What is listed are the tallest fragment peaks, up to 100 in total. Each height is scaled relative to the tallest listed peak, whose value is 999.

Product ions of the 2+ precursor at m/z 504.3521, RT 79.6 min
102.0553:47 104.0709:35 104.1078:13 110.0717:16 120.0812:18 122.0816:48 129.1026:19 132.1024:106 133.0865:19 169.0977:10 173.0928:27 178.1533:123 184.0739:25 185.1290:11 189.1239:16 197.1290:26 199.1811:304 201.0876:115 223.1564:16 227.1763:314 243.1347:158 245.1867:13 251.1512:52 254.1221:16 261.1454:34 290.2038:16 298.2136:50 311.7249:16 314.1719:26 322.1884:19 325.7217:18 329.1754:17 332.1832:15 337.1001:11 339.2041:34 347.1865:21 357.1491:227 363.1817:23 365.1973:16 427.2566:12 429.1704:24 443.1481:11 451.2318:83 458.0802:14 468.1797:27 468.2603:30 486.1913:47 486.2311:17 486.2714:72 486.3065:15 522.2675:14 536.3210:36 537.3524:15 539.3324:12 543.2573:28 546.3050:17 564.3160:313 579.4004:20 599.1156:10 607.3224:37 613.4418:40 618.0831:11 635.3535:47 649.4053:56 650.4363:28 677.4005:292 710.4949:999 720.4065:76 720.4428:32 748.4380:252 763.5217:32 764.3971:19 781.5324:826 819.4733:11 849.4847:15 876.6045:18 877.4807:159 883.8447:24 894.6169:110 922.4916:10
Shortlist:
* LLAPIRVLL (good)
* LLALPRVLL (speculative)
Another sequence also explains some of the peaks.
Modifications: none | Formula: C49H90N12O10 | Calculated monoisotopic mass: 1006.6903 Da | Error: -0.6 ppm | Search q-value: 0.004 | Source protein: Lysophospholipid acyltransferase LPCAT4 (LPCAT4, Q643R3) | Location: 45-53 | Protein's organism: Homo sapiens | Observed mass: 1006.690 Da | Stretches of unproven order: I5-V7
Ion assignments for the first candidate: y_1 at 132.10, internal-AP at 169.10, internal-LA at 185.13, a_2 at 199.18, b_2 at 227.18, y_2 at 245.19, b_3 at 298.21, internal-PIRVL at 579.40, y_5 at 613.44, y_6 at 710.49, b_7 at 763.52, y_7 at 781.53, b_8 at 876.60, y_8 at 894.62

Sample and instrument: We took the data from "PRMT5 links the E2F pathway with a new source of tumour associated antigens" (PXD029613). The sample under study is from Homo sapiens. HLA class I complexes immunoprecipitated with W6/32 antibody, eluted with acetic acid, peptides separated on ProSwift RP-1S into two pooled fractions (even/odd), label-free, Orbitrap Fusion Lumos. The sample: strain: HCT116; material: colon cancer cells. The peptides went into the measurement without being digested by a protease. Which instrument? Orbitrap Fusion Lumos.